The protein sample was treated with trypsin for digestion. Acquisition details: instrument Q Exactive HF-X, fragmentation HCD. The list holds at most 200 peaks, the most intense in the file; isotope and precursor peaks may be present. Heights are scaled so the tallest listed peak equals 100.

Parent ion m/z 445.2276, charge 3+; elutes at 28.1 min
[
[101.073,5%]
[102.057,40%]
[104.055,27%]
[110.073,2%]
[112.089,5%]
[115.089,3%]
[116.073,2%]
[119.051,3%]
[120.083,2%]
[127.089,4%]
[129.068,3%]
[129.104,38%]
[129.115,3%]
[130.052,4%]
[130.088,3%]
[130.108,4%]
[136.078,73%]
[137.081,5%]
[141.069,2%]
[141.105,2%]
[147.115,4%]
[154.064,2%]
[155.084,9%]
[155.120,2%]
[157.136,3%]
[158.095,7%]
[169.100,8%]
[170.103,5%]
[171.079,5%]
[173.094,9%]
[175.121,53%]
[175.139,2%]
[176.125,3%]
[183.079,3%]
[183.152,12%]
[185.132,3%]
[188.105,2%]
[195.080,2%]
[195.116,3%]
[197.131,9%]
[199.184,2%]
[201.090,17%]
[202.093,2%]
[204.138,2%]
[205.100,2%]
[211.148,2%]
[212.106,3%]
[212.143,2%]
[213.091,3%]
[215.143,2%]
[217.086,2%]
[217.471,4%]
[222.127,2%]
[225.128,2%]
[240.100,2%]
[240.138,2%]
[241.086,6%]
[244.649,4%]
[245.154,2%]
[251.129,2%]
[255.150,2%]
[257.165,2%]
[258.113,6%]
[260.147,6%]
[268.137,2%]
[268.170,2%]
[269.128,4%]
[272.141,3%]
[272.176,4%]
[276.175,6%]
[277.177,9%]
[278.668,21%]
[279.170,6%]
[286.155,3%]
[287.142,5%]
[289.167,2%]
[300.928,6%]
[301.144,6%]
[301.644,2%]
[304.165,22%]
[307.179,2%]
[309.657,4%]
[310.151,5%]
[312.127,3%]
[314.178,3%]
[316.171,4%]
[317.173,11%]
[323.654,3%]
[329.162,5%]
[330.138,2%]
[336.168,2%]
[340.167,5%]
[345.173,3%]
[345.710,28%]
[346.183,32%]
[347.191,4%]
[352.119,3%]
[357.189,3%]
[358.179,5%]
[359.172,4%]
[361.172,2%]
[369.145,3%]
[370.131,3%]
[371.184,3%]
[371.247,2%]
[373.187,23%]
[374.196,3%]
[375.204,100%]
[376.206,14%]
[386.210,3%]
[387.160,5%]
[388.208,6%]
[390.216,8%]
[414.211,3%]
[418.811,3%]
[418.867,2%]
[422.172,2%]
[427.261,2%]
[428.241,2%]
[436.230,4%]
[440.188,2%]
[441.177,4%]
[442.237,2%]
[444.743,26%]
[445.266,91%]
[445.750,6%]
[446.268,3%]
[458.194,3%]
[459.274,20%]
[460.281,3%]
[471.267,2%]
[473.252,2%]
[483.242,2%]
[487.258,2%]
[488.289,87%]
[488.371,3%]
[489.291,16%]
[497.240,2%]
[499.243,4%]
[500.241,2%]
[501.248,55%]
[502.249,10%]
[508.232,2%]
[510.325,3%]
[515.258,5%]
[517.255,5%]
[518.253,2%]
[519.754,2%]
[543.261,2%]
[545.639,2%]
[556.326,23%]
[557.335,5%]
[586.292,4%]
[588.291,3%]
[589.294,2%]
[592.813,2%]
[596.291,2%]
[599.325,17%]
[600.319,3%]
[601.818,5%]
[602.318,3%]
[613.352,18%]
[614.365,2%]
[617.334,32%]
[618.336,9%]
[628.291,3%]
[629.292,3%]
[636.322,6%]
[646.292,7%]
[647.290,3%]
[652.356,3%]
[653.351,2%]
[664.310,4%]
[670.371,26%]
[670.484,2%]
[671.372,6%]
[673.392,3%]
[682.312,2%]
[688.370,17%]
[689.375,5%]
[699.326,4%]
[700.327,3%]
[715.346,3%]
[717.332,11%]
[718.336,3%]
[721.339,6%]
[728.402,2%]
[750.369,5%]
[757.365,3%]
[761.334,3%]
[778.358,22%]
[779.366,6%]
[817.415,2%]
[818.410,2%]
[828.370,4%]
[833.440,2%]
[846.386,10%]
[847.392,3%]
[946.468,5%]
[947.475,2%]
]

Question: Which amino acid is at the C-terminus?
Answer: R, that is, arginine.

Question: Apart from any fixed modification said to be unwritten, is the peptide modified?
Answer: No, none.

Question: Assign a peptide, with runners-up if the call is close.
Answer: RTDQYGGPIGNR
Confidence: very likely, 90%

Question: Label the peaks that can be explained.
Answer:
175.12	y1
289.17	y2
459.27	y4
556.33	y5
278.67	y5++
613.35	y6
307.18	y6++
670.37	y7
833.44	y8
373.19	b3
501.25	b4
251.13	b4++
664.31	b5
721.34	b6
361.17	b6++
778.36	b7
158.10	y1-NH3
272.14	y2-NH3
329.16	y3-NH3
653.35	y7-NH3
483.24	b4-H2O
323.65	b5-H2O++
761.33	b7-NH3
129.12	a1
473.25	a4
636.32	a5
212.11	int. GGP
268.17	int. GPI
101.07	immonium Q
112.09	immonium R-NH3
136.08	immonium Y
137.08	immonium Y isotope
176.13	y1 isotope
279.17	y5++ isotope
460.28	y4 isotope
502.25	b4 isotope
557.34	y5 isotope
671.37	y7 isotope
779.37	b7 isotope
Likely co-fragmented peptide: MKQEEAELAER (3+, m/z 445.22): b2 260.15, y2 304.17, y3 375.20, b3 388.21, y4 488.29, y5 617.33, b5 646.29, y6 688.37, b6 717.33, y7 817.42